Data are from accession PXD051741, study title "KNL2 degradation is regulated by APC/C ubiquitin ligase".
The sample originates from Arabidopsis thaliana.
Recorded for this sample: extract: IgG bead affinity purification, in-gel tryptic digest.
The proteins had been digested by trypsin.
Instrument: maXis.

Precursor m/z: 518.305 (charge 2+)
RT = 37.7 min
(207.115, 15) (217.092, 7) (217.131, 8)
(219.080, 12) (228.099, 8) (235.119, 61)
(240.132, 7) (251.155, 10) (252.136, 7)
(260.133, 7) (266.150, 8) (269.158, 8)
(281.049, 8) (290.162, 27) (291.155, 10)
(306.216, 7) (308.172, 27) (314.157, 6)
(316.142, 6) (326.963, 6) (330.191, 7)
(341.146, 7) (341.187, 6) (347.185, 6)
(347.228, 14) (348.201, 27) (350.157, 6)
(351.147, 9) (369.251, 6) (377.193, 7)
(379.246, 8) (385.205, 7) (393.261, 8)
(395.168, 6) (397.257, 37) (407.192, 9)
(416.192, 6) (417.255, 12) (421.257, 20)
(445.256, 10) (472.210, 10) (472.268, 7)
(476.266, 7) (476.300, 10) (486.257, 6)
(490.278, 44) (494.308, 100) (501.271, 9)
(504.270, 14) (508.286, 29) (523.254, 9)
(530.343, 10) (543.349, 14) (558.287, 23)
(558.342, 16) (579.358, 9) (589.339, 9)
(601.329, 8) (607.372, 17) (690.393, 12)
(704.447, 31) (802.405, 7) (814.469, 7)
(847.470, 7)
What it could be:
1. SMLPLPHLK 0.98
Mods: none
Molecular formula: C48H82N12O11S
Monoisotopic mass: 1034.5947 Da
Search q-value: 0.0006
Measured neutral mass: 1034.595 Da
Order taken from the database: S1-M2, P4-L5, H7-L8
Peak labels:
b2: 219.08
b3-H2O: 314.16
int(LPH): 348.20
y3-H2O: 379.25
y3: 397.26
b8++: 445.26
y4-H2O: 476.30
y4: 494.31
int(PLPHL): 558.34
y6: 704.45